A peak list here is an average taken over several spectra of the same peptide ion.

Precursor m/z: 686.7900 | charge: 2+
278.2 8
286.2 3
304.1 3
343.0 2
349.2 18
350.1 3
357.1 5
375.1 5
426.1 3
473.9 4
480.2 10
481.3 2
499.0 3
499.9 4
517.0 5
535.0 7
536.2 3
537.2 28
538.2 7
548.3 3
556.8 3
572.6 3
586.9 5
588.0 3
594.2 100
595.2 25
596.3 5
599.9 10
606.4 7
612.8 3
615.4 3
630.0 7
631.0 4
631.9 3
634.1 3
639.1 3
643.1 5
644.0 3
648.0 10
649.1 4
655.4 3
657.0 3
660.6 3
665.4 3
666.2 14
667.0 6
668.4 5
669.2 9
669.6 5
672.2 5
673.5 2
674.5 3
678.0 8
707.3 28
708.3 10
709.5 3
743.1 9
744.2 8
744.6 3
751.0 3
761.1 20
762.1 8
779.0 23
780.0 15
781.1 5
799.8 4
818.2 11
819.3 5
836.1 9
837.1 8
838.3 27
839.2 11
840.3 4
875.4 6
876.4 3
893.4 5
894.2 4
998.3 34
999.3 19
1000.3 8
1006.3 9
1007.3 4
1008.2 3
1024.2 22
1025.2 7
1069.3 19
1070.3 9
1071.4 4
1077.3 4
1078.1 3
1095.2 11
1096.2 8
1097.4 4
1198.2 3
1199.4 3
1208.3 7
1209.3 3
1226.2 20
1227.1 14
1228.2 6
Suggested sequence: SSEAC[Carbamidomethyl]MLGGMAMK (prob. 0.99)
Modifications: carbamidomethylation on C5 | Molecular formula: C53H93N15O19S4 | Theoretical neutral mass: 1371.5655 Da | Matched intensity: 74% | Backbone bonds with an ion: 11 of 12 | Order taken from the database: none
Labelled peaks: {"y2": 278.2, "b3": 304.1, "y3": 349.2, "y3+i": 350.1, "b4-H2O": 357.1, "b4": 375.1, "y4": 480.2, "y4+i": 481.3, "b5-H2O": 517.0, "b5": 535.0, "y5": 537.2, "y5+i": 538.2, "y6": 594.2, "y6+i": 595.2, "y11²⁺": 599.9, "b6-H2O": 648.0, "b6-H2O+i": 649.1, "b6": 666.2, "precursor-H2O²⁺": 678.0, "y7": 707.3, "y7+i": 708.3, "b7-H2O": 761.1, "b7-H2O+i": 762.1, "b7": 779.0, "b7+i": 780.0, "b8-H2O": 818.2, "b8-H2O+i": 819.3, "b8": 836.1, "y8": 838.3, "y8+i": 839.2, "y9": 998.3, "y9+i": 999.3, "b10-H2O": 1006.3, "b10-H2O+i": 1007.3, "b10": 1024.2, "b10+i": 1025.2, "y10": 1069.3, "y10+i": 1070.3, "b11-H2O": 1077.3, "b11": 1095.2, "b11+i": 1096.2, "b12-H2O": 1208.3, "b12-H2O+i": 1209.3, "b12": 1226.2, "b12+i": 1227.1}

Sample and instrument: The sample was prepared from Escherichia coli. Fragmentation method: CID. Low-resolution MS/MS; allow 0.5 m/z on fragment masses.